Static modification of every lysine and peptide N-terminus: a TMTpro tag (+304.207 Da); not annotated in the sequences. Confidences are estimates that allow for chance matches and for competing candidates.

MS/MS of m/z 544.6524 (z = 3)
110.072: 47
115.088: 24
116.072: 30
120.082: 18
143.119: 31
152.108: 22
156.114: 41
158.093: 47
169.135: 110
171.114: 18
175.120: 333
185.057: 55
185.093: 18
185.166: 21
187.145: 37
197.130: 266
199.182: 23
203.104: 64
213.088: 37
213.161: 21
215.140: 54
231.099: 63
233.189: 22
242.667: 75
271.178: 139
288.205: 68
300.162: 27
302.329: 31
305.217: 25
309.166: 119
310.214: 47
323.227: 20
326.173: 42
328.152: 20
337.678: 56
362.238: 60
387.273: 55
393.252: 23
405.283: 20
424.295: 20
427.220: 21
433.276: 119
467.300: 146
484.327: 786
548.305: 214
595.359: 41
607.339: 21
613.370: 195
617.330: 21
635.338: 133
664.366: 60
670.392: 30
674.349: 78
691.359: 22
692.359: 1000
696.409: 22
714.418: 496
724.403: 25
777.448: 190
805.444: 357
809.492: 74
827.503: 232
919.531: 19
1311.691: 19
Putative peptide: GADSGLLTEPVIR (0.99)
Calculated mass: 1630.9215 Da; Cleavages seen: 12 of 12; From protein: Ankyrin-2 (Ank2, Q8C8R3); Residues: 2636-2648; Organism: Mus musculus; Measured neutral mass: 1630.935 Da; Order not fixed by the main ion series: none
Peak identities:
110.072: 47 (n/a)
115.088: 24 (n/a)
116.072: 30 (n/a)
120.082: 18 (n/a)
143.119: 31 (int GL-CO)
152.108: 22 (n/a)
156.114: 41 (n/a)
158.093: 47 (y1-NH3)
169.135: 110 (int PV-CO)
171.114: 18 (int GL)
175.120: 333 (y1)
185.057: 55 (n/a)
185.093: 18 (n/a)
185.166: 21 (int VI-CO)
187.145: 37 (int LT-CO)
197.130: 266 (int PV)
199.182: 23 (n/a)
203.104: 64 (int TE-CO)
213.088: 37 (int TE-H2O)
213.161: 21 (int VI)
215.140: 54 (int LT)
231.099: 63 (int TE)
233.189: 22 (n/a)
242.667: 75 (y4^2+)
271.178: 139 (y2-NH3)
288.205: 68 (y2)
300.162: 27 (n/a)
302.329: 31 (n/a)
305.217: 25 (intact tag)
309.166: 119 (n/a)
310.214: 47 (int PVI)
323.227: 20 (n/a)
326.173: 42 (int EPV)
328.152: 20 (int TEP)
337.678: 56 (n/a)
362.238: 60 (b1)
387.273: 55 (y3)
393.252: 23 (n/a)
405.283: 20 (a2)
424.295: 20 (n/a)
427.220: 21 (int TEPV)
433.276: 119 (b2)
467.300: 146 (y4-NH3)
484.327: 786 (y4)
548.305: 214 (b3)
595.359: 41 (y5-H2O)
607.339: 21 (a4)
613.370: 195 (y5)
617.330: 21 (b4-H2O)
635.338: 133 (b4)
664.366: 60 (a5)
670.392: 30 (n/a)
674.349: 78 (b5-H2O)
691.359: 22 (n/a)
692.359: 1000 (b5)
696.409: 22 (y6-H2O)
714.418: 496 (y6)
724.403: 25 (n/a)
777.448: 190 (a6)
805.444: 357 (b6)
809.492: 74 (y7-H2O)
827.503: 232 (y7)
919.531: 19 (n/a)
1311.691: 19 (n/a)

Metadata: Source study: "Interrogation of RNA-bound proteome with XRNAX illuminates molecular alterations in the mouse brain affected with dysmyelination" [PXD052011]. Taxonomy: Mus musculus. Experimental condition: material: whole brain. The proteins were cleaved with trypsin. Which instrument and fragmentation? Q Exactive HF-X and HCD.